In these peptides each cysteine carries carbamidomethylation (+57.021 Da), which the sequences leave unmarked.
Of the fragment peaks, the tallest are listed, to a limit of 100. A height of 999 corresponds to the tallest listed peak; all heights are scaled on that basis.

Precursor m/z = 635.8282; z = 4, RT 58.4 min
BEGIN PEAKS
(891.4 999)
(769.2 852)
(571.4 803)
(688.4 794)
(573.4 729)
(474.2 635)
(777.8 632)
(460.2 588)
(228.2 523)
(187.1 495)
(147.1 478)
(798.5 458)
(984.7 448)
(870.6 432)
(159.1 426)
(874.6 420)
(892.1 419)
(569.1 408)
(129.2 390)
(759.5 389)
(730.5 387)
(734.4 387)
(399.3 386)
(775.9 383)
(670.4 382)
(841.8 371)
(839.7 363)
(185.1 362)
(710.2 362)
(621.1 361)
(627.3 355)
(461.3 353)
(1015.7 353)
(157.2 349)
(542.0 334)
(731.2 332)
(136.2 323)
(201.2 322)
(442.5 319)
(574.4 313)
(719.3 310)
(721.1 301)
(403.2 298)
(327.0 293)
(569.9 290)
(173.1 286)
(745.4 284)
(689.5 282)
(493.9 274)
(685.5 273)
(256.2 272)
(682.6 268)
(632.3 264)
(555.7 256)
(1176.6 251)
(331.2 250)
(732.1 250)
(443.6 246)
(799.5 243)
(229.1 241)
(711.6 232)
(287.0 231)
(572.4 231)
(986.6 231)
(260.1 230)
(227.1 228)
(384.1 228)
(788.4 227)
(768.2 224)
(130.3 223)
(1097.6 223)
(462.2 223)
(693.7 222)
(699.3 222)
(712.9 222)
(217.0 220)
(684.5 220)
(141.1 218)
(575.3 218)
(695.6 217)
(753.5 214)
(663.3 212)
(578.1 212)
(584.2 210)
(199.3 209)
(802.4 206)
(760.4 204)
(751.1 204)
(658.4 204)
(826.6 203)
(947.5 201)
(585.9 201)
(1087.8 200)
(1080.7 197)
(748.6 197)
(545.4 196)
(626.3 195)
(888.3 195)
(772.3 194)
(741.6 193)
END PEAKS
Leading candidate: VSVSAYPEKHPEAASLDADIEALK (very strong)
Monoisotopic mass: 2539.2806 Da | Precursor mass error: +1.2 ppm | Share of listed intensity explained: 27% | Cleavages seen: 11 of 23 | Organism: Methylorubrum extorquens | Measured neutral mass: 2539.284 Da | Residues whose order the peaks leave open: V1-S2, V3-E12, A13-S15
Fragment ions:
147.1	y1
260.1	y2
331.2	y3
460.2	y4
573.4	y5
688.4	y6
759.5	y7
874.6	y8
187.1	b2
442.5	b12+++
777.8	b15++
891.4	b17++
984.7	b19++
129.2	y1-H2O
159.1	a2
136.2	Y immonium
574.4	y5 M+1
689.5	y6 M+1
760.4	y7 M+1

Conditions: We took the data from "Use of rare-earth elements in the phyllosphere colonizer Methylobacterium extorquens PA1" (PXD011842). Sample source (organism): Methylorubrum extorquens PA1. Sample details: strain: PA1; material: bacterial cells. Protein cleavage by trypsin. Spectra from Orbitrap Fusion, fragmentation method HCD. Expect fragment mass errors of up to 0.5 m/z.